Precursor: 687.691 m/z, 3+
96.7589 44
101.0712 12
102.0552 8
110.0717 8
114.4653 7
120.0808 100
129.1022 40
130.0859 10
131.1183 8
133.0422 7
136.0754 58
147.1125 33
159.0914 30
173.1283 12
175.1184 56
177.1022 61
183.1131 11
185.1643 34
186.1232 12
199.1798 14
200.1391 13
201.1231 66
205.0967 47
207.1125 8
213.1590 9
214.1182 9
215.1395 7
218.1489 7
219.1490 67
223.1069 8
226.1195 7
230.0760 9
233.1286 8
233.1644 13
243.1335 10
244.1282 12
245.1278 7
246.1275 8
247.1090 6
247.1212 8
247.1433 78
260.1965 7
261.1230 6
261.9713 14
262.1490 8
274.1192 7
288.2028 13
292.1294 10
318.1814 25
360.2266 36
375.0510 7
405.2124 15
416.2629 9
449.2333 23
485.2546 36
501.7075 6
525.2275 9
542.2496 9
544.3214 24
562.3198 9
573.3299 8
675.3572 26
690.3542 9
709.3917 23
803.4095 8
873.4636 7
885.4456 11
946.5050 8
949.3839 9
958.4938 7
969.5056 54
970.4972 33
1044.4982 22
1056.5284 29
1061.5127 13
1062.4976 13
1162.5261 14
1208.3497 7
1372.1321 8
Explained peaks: y1 +R (175.1184), y2 +I (288.2028), y3 +Q (416.2629), y4 +Q (544.3214), y5 +M (675.3572), y6 +Q (803.4095), y9 +GSN (1061.5127), b2 +VF (247.1433), b3 +I (360.2266), b5 +VN (573.3299), y9-NH3 (1044.4982), a2 (219.1490), int VGS-H2O (226.1195), int VGS (244.1282), imm. Q (101.0712), imm. F (120.0808)
Putative IDs:
* VFIVNVDNVGSNQMQQIR (prob. 99%)
Elemental formula: C88H145N27O28S
Calculated mass: 2060.0473 Da
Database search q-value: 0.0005
Order not shown by the fragments: V1-F2, V4-N5, V6-V9, G10-N12
Likely co-fragmented peptide: GFISPYFINTSK/2 at m/z 687.36, with y1 (147.1125), b2 (205.0967), b3 (318.1814), b4 (405.2124), y4 (449.2333), y5 (562.3198), y8 (969.5056), y9 (1056.5284)

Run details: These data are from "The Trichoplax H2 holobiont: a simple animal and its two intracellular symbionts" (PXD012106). The sample originates from Trichoplax sp. H2. Recorded for this sample: material: whole animals. Proteolysis was carried out with trypsin. The instrument was Q Exactive, and the fragmentation method was HCD.